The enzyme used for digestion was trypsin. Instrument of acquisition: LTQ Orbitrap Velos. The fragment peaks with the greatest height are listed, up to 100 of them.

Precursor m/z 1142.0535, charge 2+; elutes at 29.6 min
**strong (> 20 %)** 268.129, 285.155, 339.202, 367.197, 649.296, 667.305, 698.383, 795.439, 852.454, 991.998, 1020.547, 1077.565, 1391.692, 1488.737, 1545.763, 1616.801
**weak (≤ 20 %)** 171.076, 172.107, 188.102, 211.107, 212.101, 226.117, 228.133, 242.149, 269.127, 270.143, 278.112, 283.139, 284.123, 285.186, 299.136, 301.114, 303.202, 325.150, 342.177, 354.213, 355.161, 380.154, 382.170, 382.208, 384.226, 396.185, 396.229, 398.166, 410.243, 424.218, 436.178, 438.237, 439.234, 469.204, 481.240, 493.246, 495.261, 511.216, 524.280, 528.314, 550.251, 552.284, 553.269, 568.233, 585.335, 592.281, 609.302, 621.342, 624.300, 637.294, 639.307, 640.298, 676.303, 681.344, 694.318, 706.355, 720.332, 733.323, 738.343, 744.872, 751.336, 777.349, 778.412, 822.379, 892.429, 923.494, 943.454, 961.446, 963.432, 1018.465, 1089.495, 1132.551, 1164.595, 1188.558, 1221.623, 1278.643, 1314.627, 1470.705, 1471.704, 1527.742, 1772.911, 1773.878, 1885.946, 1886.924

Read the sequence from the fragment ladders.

The precursor at m/z 1142.0535, charge 2+, has a neutral mass of 2282.092 Da.

The y ions, taken from the C-terminus, build up from water plus a proton (19.018):
y ion 303.202: +284.184 = tentatively K + R, order unknown
y ion 528.314: +225.112 = tentatively P + Q, order unknown
y ion 585.335: +57.021 = G
y ion 698.383: +113.048 = P(+15.99)
y ion 795.439: +97.056 = P
y ion 852.454: +57.015 = G
y ion 923.494: +71.040 = A
y ion 1020.547: +97.053 = P
y ion 1077.565: +57.018 = G
y ion 1164.595: +87.030 = S
y ion 1221.623: +57.028 = G
y ion 1278.643: +57.020 = G
y ion 1391.692: +113.049 = P(+15.99)
y ion 1488.737: +97.045 = P
y ion 1545.763: +57.026 = G
y ion 1616.801: +71.038 = A
y ion 1885.946: +269.145 = a stretch that the mass alone does not identify
From the end of the y ladder to the whole peptide (MH+): 397.15 = a stretch that the mass alone does not identify

Reading the b ions from the N-terminus, with a proton (1.007) as the start:
b ion 301.114: +300.107 = tentatively H + Y, or N + W, order unknown
b ion 398.166: +97.052 = P
b ion 511.216: +113.050 = P(+15.99)
b ion 568.233: +57.017 = G
b ion 667.305: +99.072 = V
b ion 738.343: +71.038 = A

Sequence with mass gaps: (300.107 Da)PP[+15.9949]GVAGPP[+15.9949]GGSGPAGPP[+15.9949]G(225.112 Da)(284.184 Da).

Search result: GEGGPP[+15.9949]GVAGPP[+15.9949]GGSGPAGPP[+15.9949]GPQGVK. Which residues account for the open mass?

GEGG weighs 300.107, for the gap of 300.107.
PQ weighs 225.111, for the gap of 225.112.
GVK weighs 284.185, for the gap of 284.184.
Whole peptide: calculated 2282.093 Da, measured 2282.092.

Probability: 90%
Explained peaks:
303.202  y3
528.314  y5
585.335  y6
698.383  y7
795.439  y8
852.454  y9
923.494  y10
1020.547  y11
1077.565  y12
1164.595  y13
1221.623  y14
1278.643  y15
1391.692  y16
1488.737  y17
744.872  y17++
1545.763  y18
1616.801  y19
1885.946  y22
991.998  y23++
301.114  b4
398.166  b5
511.216  b6
568.233  b7
667.305  b8
738.343  b9
778.412  y8-NH3
1471.704  y17-NH3
1527.742  y18-H2O
380.154  b5-H2O
649.296  b8-H2O
720.332  b9-H2O
777.349  b10-H2O
639.307  a8
171.076  int(P[+15.9949]G)
211.107  int(PP[+15.9949])
212.101  int(GGP)
226.117  int(PQ)
228.133  int(GVA)
268.129  int(GPP[+15.9949])
270.143  int(P[+15.9949]GV)
283.139  int(GPQ)
285.155  int(QGV)
299.136  int(GSGP)
325.150  int(GGPP[+15.9949])
367.197  int(PP[+15.9949]GV)
382.208  int(PQGV)
396.185  int(P[+15.9949]GPQ)
438.237  int(PP[+15.9949]GVA)
469.204  int(PP[+15.9949]GGSG)